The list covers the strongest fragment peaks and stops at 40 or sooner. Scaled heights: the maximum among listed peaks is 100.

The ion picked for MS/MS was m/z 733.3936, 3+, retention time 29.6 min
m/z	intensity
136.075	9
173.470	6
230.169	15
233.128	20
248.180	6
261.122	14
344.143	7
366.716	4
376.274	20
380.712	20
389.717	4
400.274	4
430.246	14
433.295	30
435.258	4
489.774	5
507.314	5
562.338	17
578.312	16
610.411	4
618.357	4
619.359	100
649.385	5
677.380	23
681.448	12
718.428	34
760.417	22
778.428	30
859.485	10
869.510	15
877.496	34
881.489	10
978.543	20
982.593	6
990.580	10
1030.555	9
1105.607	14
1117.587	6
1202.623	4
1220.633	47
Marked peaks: y1 +K[TMT6plex] = 376.27, y2 +G = 433.30, y3 +E = 562.34, y4 +G = 619.36, y5 +V = 718.43, y6 +Y = 881.49, y7 +P = 978.54, y7²⁺ = 489.77, b3 +[TMT6plex]-SFN = 578.31, b4 +V = 677.38, b5 +T = 778.43, b6 +V = 877.50, b7 +L = 990.58, b8 +D = 1105.61, b9 +D = 1220.63, b5-H2O = 760.42, b6-H2O = 859.49, b9-H2O = 1202.62, a4 = 649.39, int(PY-CO) = 233.13, int(PY) = 261.12, int(LDD) = 344.14, Imm-Y = 136.08, cleaved tag = 230.17
Peptide call: [TMT6plex]-SFNVTVLDDPYVGEGK[TMT6plex]
P(correct): 0.99
Elemental formula: C94[13C]8H158N20[15N]2O31; Calculated mass: 2197.1672 Da; Precursor error: -3.8 ppm; Intensity explained: 81%; Source protein: Translation initiation factor eIF2B subunit delta (CTHT_0028980, G0S811); Residues the ladder does not order: S1-N3
Another precursor seems to contribute: [TMT6plex]-AVPLAMGLVSPSNPQMK[TMT6plex], charge 3, m/z 733.42; its peaks: b2 = 400.27, y2 = 507.31, b4 = 610.41, b5 = 681.45, b7 = 869.51, b8 = 982.59, y7 = 1030.56, y8 = 1117.59

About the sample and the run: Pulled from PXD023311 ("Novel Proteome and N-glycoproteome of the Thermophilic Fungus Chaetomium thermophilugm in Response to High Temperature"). The sample comes from Thermochaetoides thermophila. Experimental condition: strain: CGMCC 3.17990; material: mycelium; medium: CCM medium; time: 3 days growth; temperature: 30, 50 and 55 °C mixed in one TMT set; fraction: 15. Enzyme used for proteolysis: trypsin. Instrument = Q Exactive Plus; fragmentation = HCD.